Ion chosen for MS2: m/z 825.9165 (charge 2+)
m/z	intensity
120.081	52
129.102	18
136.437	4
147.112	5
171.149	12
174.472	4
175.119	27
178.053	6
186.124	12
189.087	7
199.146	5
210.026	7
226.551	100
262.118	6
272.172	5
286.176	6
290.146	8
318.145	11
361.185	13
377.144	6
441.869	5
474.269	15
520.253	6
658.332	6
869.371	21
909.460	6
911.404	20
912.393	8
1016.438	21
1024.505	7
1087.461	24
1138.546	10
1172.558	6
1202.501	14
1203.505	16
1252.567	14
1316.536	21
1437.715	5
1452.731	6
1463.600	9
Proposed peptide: VVSLNNLANC(cam)LYDR
Estimated confidence: near certain
Next best: none close
PTMs: carbamidomethylation on C10
Elemental formula: C70H115N21O23S
Calculated mass: 1649.8195 Da
Error: -0.7 ppm
Explained intensity: 20%
Backbone bonds with an ion: 8 of 13
Precursor neutral mass: 1649.818 Da
Peak annotations: 171.149 a2, 175.119 y1, 199.146 b2, 286.176 b3, 290.146 y2, 911.404 y7, 1024.505 y8, 1138.546 y9, 1252.567 y10

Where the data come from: Sample from Fomitopsis pinicola. Proteolysis was carried out with trypsin. Source instrument: Orbitrap Exploris 480.